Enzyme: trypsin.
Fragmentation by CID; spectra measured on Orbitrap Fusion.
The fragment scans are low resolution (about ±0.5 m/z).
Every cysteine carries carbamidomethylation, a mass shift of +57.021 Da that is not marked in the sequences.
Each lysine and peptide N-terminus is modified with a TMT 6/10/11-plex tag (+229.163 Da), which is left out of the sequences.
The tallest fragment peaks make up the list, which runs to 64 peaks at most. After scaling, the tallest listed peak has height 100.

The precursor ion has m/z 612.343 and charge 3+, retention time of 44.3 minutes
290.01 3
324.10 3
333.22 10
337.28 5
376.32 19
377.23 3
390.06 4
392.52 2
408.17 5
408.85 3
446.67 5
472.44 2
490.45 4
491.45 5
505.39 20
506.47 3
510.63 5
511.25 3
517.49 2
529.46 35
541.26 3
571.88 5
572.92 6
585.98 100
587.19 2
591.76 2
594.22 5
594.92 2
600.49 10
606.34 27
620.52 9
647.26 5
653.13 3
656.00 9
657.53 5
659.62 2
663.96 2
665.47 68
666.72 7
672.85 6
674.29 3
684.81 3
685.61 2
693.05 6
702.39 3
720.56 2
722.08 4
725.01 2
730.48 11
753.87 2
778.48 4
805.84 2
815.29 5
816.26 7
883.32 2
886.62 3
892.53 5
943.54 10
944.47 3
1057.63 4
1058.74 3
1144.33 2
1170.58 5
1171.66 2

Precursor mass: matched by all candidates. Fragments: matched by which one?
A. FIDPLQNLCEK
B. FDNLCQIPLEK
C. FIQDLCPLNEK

A, which is FIDPLQNLCEK.

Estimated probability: 99%
Ions assigned: 333.22 y3++, 376.32 y1, 490.45 b2, 505.39 y2, 506.47 y2 isotope, 529.46 b7++, 585.98 b8++, 606.34 prec-H2O+++, 665.47 y3, 702.39 b4, 778.48 y4, 892.53 y5, 943.54 b6, 944.47 b6 isotope, 1057.63 b7